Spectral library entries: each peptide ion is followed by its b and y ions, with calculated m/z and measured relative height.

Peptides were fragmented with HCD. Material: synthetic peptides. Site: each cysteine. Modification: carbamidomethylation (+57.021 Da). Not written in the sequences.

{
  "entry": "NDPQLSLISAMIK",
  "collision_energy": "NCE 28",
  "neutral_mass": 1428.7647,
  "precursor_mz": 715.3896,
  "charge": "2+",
  "m_z": [147.113,230.077,260.197,327.130,391.237,455.188,462.274,549.307,552.328,568.273,600.855,655.305,658.368,662.391,768.389,775.475,862.507,881.473,975.591,1103.649,1200.702],
  "I": [40,80,20,30,20,40,20,80,20,60,999,20,30,80,10,70,280,10,190,50,130],
  "assignment": ["y1","b2","y2","b3","y3","b4","y4","y5","y10²⁺","b5","y11²⁺","b6","y12²⁺","y6","b7","y7","y8","b8","y9","y10","y11"]
}

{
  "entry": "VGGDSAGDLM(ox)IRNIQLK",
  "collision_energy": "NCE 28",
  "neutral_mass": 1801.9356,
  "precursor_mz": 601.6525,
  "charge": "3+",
  "m_z": [147.113,157.097,214.119,260.197,329.146,388.255,416.178,487.215,572.847,630.361,658.871,694.390,737.906,795.419,823.930,852.441],
  "I": [30,160,50,40,80,20,20,20,80,30,360,230,330,100,430,999],
  "assignment": ["y1","b2","b3","y2","b4","y3","b5","b6","y9²⁺","y10²⁺","y11²⁺","y12²⁺","y13²⁺","y14²⁺","y15²⁺","y16²⁺"]
}

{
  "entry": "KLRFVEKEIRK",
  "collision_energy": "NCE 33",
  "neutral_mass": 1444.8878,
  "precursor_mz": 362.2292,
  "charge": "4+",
  "m_z": [147.113,208.653,273.174,303.214,337.221,387.237,398.287,401.743,402.244,416.298,433.935,439.938,451.285,515.806,524.811,545.341,602.862,673.436,773.467,802.478],
  "I": [120,107,40,240,80,27,67,27,53,719,147,346,40,27,13,999,27,213,147,93],
  "assignment": ["y1","y3²⁺","y4²⁺","y2","y5²⁺","b6²⁺","b3","y6²⁺","y9³⁺","y3","b10³⁺","y10³⁺","b7²⁺","b8²⁺","y8²⁺","y4","y9²⁺","y5","b6","y6"]
}

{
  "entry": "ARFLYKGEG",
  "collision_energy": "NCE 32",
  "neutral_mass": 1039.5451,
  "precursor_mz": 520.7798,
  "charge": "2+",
  "m_z": [205.082,228.146,262.103,375.214,390.198,418.742,483.264,488.298,553.262,651.361,666.346,779.456,813.414,836.478],
  "I": [40,100,100,70,220,400,460,430,100,999,30,819,80,170],
  "assignment": ["y2","b2","y3","b3","y4","b7²⁺","b8²⁺","b4","y5","b5","y6","b6","y7","b7"]
}

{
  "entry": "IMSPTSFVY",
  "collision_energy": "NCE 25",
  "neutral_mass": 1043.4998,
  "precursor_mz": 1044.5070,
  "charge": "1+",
  "m_z": [245.132,281.150,332.164,428.218,515.250,530.264,617.296,713.350,764.365,800.383,863.433,931.423],
  "I": [20,20,70,10,20,120,150,999,619,519,779,20],
  "assignment": ["b2","y2","b3","y3","y4","b5","b6","y6","b7","y7","b8","y8"]
}

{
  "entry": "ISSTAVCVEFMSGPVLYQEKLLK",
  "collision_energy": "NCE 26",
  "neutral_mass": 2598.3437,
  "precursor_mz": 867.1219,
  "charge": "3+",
  "m_z": [147.113,201.123,260.197,460.240,615.876,753.423,826.958,891.479,921.540,941.013,1021.029,1034.625,1070.563,1106.081,1156.605,1200.121,1230.746,1243.637,1287.767,1374.799,1505.840],
  "I": [160,320,40,120,80,120,200,400,120,240,999,120,839,400,200,519,160,559,120,200,120],
  "assignment": ["y1","b2","y2","b5","y10²⁺","y13²⁺","y14²⁺","y15²⁺","y7","y16²⁺","y17²⁺","y8","y18²⁺","y19²⁺","y20²⁺","y21²⁺","y10","y22²⁺","y11","y12","y13"]
}

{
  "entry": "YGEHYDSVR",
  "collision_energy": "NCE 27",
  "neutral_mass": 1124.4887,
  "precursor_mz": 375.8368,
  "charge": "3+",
  "m_z": [175.119,244.100,274.187,361.219,388.688,453.209,476.246,481.720,487.194,639.310,776.369],
  "I": [80,10,30,180,659,60,240,999,50,400,70],
  "assignment": ["y1","b4²⁺","y2","y3","y6²⁺","y7²⁺","y4","y8²⁺","b4","y5","y6"]
}